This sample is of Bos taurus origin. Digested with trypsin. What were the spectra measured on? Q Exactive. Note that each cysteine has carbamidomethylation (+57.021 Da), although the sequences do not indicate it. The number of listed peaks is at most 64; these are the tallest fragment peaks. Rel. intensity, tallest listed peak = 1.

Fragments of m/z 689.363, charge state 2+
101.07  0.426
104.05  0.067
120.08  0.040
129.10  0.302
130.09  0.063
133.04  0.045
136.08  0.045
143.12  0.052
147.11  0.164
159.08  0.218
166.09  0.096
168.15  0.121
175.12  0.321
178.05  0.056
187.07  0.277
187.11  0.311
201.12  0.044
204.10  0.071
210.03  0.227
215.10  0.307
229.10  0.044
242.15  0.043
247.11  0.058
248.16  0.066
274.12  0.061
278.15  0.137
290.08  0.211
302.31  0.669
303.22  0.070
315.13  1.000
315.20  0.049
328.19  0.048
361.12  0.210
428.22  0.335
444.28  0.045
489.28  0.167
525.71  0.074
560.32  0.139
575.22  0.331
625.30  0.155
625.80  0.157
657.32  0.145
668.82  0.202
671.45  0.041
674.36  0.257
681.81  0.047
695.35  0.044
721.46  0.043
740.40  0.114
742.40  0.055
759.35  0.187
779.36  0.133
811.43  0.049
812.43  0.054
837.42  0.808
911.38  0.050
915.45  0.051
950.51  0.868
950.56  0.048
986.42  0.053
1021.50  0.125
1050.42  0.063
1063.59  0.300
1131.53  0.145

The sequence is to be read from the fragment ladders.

The 2+ precursor at m/z 689.363 corresponds to a neutral mass of 1376.711 Da.

y series, reading in from the C-terminus, initial value water plus a proton (19.018):
y1 175.12: +156.10 = R
y2 303.22: +128.10 = K
y 489.28: +186.06 = a gap consistent with W, or A + D, or E + G
y 560.32: +71.04 = A
y 674.36: +114.04 = N
y 837.42: +163.06 = Y
y 950.51: +113.09 = L/I
y 1063.59: +113.08 = L/I
Mass difference, last y ion to MH+: 314.13 = a gap consistent with Q + W

Take a proton (1.007) as the start and read the b series from the N-terminus:
b 187.07: +186.06 = a gap consistent with W, or A + D, or E + G
b 315.13: +128.06 = Q
b 428.22: +113.09 = L/I

Reading, N- to C-terminus: <gap 186.06>QLLYNA<gap 186.06>KR (unresolved stretches are given as masses). L is written for L/I.

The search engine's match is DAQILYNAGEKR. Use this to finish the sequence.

186.06 Da is DA, whose residues add up to 186.064.
186.06 Da is GE, whose residues add up to 186.064.
Its calculated mass is 1376.705 Da, and the precursor gives 1376.711.

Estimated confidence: very strong, 99%
Identified fragments:
| m/z | ion |
|---|---|
| 101.07 | imm. Q |
| 136.08 | imm. Y |
| 159.08 | a2 |
| 175.12 | y1 |
| 187.07 | b2 |
| 242.15 | int QI |
| 303.22 | y2 |
| 315.13 | b3 |
| 428.22 | b4 |
| 489.28 | y4 |
| 560.32 | y5 |
| 674.36 | y6 |
| 837.42 | y7 |
| 950.51 | y8 |
| 1063.59 | y9 |